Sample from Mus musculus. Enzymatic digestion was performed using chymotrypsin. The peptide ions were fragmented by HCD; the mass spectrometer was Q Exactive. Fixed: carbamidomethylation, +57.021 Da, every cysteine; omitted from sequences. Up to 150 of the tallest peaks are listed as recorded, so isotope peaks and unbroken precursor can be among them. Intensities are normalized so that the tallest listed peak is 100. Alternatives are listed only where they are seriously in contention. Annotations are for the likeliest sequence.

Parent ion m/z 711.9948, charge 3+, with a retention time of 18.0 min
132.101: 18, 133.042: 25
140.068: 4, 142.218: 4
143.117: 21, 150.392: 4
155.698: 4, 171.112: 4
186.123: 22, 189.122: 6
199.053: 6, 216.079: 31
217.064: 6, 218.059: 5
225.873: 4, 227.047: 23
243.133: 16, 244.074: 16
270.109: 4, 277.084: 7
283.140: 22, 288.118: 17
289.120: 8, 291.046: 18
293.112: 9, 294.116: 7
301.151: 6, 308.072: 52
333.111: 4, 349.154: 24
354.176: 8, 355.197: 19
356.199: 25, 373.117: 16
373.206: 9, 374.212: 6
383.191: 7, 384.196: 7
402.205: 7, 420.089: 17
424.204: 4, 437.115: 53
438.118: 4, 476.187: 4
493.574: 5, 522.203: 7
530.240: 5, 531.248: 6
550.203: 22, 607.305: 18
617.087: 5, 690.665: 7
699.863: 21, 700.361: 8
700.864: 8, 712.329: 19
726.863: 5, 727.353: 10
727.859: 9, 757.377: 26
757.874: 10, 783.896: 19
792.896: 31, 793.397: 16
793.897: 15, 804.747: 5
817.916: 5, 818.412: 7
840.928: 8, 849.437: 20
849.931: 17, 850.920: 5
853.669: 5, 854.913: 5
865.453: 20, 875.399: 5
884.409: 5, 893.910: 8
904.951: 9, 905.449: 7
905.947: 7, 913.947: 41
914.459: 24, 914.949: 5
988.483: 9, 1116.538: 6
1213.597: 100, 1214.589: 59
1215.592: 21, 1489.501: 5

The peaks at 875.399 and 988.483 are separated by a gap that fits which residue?
Taking the difference yields 113.084, in agreement with leucine or isoleucine (L/I), residue mass 113.084.

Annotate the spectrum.
| m/z | ion |
|---|---|
| 132.101 | y1+ +L |
| 189.122 | y2+ +G |
| 349.154 | y3+ +C |
| 875.399 | y8+ |
| 988.483 | y9+ +I |
| 1116.538 | y10+ +Q |
| 1213.597 | y11+ +P |
| 607.305 | y11++ |
| 699.863 | y13++ +GK |
| 757.377 | y14++ +N(deam) |
| 792.896 | y15++ +A |
| 849.437 | y16++ +L |
| 913.947 | y17++ +E |
| 308.072 | b2+ +CM(ox) |
| 437.115 | b3+ +E |
| 550.203 | b4+ +L |
| 171.112 | y2-H2O+ |
| 783.896 | y15-H2O++ |
| 840.928 | y16-NH3++ |
| 904.951 | y17-H2O++ |
| 244.074 | b2-CH4SO+ |
| 373.117 | b3-CH4SO+ |
| 884.409 | b16-H2O++ |
| 133.042 | a1+ |
| 522.203 | a4+ |
| 690.665 | prec-CH4SO+++ |
| 186.123 | internal-GK |
| 218.059 | internal-CG |
| 243.133 | internal-EL |
| 277.084 | internal-M(ox)E |
| 301.151 | internal-N(deam)GK |
| 438.118 | b3+ iso1 |
| 700.361 | y13++ iso1 |
| 700.864 | y13++ iso2 |
| 757.874 | y14++ iso1 |
| 793.397 | y15++ iso1 |
| 793.897 | y15++ iso2 |
| 905.449 | y17-H2O++ iso1 |
| 905.947 | y17-H2O++ iso2 |

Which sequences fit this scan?
CM(ox)ELAN(deam)GKPQIRSGPECGL
How sure: 99%
Competing matches: n/a

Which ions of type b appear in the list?
b2, b3 and b4.

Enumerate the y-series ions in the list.
y1, y2, y3, y8, y9, y10, y11, y13, y14, y15, y16 and y17.